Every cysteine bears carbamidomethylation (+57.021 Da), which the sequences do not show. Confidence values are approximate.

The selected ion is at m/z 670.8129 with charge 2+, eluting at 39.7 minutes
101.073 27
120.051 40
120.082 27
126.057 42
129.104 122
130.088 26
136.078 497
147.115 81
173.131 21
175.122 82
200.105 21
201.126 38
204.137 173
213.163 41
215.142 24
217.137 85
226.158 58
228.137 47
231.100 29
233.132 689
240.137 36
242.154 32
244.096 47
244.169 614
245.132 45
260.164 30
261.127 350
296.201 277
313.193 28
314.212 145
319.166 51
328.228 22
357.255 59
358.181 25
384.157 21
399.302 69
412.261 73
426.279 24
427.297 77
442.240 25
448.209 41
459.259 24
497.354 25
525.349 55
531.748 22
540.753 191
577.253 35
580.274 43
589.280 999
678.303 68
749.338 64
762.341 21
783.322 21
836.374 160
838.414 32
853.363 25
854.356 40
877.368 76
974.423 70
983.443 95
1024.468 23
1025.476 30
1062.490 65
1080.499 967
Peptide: YPPFSATEEDGK (very high, 99%)
Molecular formula: C60H85N13O22; Monoisotopic mass: 1339.5932 Da; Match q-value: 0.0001; Order taken from the database: none
Annotated peaks: 147.115 = y1, 204.137 = y2, 319.166 = y3, 448.209 = y4, 577.253 = y5, 678.303 = y6, 749.338 = y7, 836.374 = y8, 983.443 = y9, 1080.499 = y10, 540.753 = y10++, 589.280 = y11++, 261.127 = b2, 358.181 = b3, 129.104 = y1-H2O, 130.088 = y1-NH3, 1062.490 = y10-H2O, 531.748 = y10-H2O++, 580.274 = y11-H2O++, 233.132 = a2, 217.137 = internal-PF-CO, 231.100 = internal-TE, 245.132 = internal-PF, 120.082 = Imm-F, 136.078 = Imm-Y

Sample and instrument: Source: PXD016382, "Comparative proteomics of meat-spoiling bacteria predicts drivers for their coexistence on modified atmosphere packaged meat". Experimental condition: material: bacterial cells; medium: meat simulation medium; time: exponential growth phase. Enzyme: trypsin. The instrument in this experiment was Q Exactive HF-X; ions were fragmented by HCD.